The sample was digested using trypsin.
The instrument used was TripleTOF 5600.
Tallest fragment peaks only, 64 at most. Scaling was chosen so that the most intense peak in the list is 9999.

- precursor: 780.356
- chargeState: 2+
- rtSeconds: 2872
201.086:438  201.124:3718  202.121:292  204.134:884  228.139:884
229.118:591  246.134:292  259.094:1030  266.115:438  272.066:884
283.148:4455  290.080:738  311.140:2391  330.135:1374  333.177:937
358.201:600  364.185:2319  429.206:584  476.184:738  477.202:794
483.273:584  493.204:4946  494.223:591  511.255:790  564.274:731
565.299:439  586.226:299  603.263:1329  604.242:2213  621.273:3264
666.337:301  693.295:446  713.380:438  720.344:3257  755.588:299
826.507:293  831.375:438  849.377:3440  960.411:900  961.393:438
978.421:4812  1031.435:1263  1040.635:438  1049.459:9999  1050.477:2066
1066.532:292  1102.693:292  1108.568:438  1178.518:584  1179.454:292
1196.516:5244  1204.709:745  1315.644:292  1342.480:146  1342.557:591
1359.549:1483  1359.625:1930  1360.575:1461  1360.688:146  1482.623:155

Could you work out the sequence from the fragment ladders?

A neutral mass of 1558.697 Da follows from the precursor at m/z 780.356 with charge 2+.

From the C-terminus, the y series, with water plus one proton (19.018) as its origin:
y2 204.134: +185.116 = a gap that may be G + K (this step gives no order)
y3 333.177: +129.043 = E
y4 493.204: +160.027 = C(+57.02)
y5 621.273: +128.069 = Q
y6 720.344: +99.071 = V
y7 849.377: +129.033 = E
y8 978.421: +129.044 = E
y9 1049.459: +71.038 = A
y10 1196.516: +147.057 = F
What remains between the final y ion and the whole peptide (MH+)? 363.19 = a stretch that the mass alone does not identify

The b series goes from the N-terminus, and its starting value is a proton (1.007):
b2 201.124: +200.117 = a gap that may be L/I + S, or T + V (this step gives no order)
b3 364.185: +163.061 = Y
b4 511.255: +147.070 = F

From these steps alone: [200.117]YFAEEVQC(cam)E[185.116].

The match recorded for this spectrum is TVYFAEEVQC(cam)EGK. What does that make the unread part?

The gap of 200.117 is TV, calculated 200.116.
The gap of 185.116 is GK, calculated 185.116.
Its calculated mass is 1558.697 Da, and the precursor gives 1558.697.

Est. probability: 99%
Assignments:
ion	m/z
y2	204.134
y3	333.177
y4	493.204
y5	621.273
y6	720.344
y7	849.377
y8	978.421
y9	1049.459
y10	1196.516
b2	201.124
b3	364.185
b4	511.255
y4-NH3	476.184
y5-H2O	603.263
y5-NH3	604.242
y7-H2O	831.375
y8-H2O	960.411
y8-NH3	961.393
y9-H2O	1031.435
y10-H2O	1178.518
y11-NH3	1342.557
b5-H2O	564.274
b9-NH3	1050.477
internal AE	201.086
internal EV	229.118
internal EE	259.094
internal C(cam)E	290.080
internal YF	311.140